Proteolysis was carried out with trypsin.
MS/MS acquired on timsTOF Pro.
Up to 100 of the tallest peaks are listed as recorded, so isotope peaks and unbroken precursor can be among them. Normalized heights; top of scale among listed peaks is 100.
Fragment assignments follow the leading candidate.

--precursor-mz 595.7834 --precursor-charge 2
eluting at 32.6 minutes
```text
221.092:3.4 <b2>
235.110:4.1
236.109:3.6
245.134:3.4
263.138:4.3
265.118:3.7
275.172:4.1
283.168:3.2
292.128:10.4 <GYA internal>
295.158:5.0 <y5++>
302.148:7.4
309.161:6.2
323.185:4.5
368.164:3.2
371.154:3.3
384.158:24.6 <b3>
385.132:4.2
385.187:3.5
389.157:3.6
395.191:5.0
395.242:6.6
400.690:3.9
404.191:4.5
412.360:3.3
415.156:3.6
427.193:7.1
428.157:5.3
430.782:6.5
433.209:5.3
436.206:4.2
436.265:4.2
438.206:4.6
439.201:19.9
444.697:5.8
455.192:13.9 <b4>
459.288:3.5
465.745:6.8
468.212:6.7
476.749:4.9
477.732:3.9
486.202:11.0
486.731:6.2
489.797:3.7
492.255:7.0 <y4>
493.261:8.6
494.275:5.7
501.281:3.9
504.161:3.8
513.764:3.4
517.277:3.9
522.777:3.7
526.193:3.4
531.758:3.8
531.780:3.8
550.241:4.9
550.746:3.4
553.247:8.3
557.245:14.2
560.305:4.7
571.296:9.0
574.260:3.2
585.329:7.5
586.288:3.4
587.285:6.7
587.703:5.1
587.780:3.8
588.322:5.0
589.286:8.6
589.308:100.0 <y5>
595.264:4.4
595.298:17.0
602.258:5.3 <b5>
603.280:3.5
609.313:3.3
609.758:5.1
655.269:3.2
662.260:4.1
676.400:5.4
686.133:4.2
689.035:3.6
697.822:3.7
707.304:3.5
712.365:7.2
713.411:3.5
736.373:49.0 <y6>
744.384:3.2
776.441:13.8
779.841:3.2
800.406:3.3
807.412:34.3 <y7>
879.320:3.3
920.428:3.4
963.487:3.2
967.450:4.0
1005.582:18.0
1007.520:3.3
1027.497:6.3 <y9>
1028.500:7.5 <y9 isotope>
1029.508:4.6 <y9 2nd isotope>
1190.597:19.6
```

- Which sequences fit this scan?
  YGYAFPPGYR (99%)

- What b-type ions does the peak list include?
  b2, b3, b4 and b5.

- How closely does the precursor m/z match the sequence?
  That is an error of -2.9 ppm, since the calculated m/z is 595.7851.